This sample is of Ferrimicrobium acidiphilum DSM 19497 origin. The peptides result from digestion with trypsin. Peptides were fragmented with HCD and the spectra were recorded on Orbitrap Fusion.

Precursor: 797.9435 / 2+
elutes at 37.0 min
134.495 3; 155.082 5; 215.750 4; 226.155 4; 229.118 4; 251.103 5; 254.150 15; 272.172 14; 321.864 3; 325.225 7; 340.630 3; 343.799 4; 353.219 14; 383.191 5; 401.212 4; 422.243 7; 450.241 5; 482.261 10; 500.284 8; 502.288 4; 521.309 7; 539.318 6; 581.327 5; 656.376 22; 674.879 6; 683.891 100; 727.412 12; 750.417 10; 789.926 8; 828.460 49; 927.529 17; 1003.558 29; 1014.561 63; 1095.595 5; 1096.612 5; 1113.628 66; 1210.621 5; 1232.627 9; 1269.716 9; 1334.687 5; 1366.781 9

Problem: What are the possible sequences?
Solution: DLPGVVSVTAGVVEPR, probability 0.99

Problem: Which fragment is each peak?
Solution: 683.891 y14++ | 1113.628 y11+ | 1014.561 y10+ | 828.460 y8+ | 656.376 y6+ | 927.529 y9+ | 254.150 internal PGV | 353.219 internal PGVV | 272.172 y2+ | 727.412 y7+ | 482.261 b5+ | 1269.716 y13+ | 1366.781 y14+ | 500.284 y4+ | 674.879 y14-H2O++ | 539.318 internal PGVVSV | 1096.612 y11-NH3+ | 581.327 b6+ | 383.191 b4+ | 1095.595 b12+ | 155.082 internal PG | 401.212 y3+ | 229.118 b2+